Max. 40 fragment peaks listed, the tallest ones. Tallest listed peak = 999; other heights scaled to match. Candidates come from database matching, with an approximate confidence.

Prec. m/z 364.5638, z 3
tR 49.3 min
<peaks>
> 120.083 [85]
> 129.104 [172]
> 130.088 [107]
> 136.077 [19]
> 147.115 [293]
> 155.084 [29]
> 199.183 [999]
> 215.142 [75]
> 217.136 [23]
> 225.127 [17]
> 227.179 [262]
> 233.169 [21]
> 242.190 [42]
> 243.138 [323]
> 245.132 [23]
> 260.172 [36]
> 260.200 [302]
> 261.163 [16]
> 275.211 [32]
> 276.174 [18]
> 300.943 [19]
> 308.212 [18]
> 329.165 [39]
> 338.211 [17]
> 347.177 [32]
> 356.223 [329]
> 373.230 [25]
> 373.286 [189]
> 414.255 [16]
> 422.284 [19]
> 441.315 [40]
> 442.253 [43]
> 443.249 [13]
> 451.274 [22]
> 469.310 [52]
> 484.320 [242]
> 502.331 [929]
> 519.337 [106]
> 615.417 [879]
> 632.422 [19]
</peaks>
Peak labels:
y1 +K: 147.115
y2 +K: 275.211
y3 +F: 422.284
y4 +P: 519.337
y4^2+: 260.172
y5 +L: 632.422
b3 +QAF: 347.177
y1-H2O: 129.104
y1-NH3: 130.088
b3-H2O: 329.165
b4-H2O: 442.253
immonium F: 120.083
Shortlist:
  QAFLLPFKK	90%
Molecular formula: C55H86N12O11
Error: +14.3 ppm
Protein: DNA-directed RNA polymerase subunit beta' (rpoC, P77839)
Protein's organism: Brochothrix thermosphacta
Measured neutral mass: 1090.670 Da
Order taken from the database: Q1-F3

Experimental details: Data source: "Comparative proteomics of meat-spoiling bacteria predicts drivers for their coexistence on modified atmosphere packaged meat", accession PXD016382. The peptides come from proteins digested with trypsin. Spectra were acquired by HCD fragmentation; the instrument was Q Exactive HF-X.